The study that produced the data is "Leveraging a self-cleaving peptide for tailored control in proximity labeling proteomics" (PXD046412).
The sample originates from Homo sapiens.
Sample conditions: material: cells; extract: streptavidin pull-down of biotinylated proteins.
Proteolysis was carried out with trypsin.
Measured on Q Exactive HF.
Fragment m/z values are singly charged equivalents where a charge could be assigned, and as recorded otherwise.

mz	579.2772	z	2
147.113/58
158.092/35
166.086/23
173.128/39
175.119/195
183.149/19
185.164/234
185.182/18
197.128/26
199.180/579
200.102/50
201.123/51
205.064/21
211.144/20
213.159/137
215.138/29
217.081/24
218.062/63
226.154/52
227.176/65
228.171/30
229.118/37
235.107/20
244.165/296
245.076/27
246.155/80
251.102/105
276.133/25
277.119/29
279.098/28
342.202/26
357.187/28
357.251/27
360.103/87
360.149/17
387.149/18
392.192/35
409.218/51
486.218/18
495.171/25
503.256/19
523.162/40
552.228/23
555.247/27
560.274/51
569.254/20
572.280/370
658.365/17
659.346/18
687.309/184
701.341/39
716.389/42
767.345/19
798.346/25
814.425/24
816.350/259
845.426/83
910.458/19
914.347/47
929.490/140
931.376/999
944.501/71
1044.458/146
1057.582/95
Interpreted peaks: y1 at 175.119, y2 at 246.155, y3 at 409.218, y4 at 572.280, y5 at 687.309, y6 at 816.350, y7 at 931.376, y8 at 1044.458, b2 at 227.176, b3 at 342.202, y1-NH3 at 158.092, y3-NH3 at 392.192, y6-H2O at 798.346, y7-NH3 at 914.347, a2 at 199.180, internal ID-CO at 201.123, internal DE-CO at 217.081, internal ID at 229.118, internal YA at 235.107, internal DE at 245.076, internal DY-CO at 251.102, internal DY at 279.098, internal DED at 360.103, internal DEDY at 523.162
Candidate sequences:
1) LIDEDYYAR [0.99]
Modified residues: none; Calculated mass: 1156.5401 Da; Precursor mass error: -0.2 ppm; Matched intensity: 64%; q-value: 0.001; Observed mass: 1156.540 Da; Termini: one end was not made by the enzyme; Order not shown by the fragments: none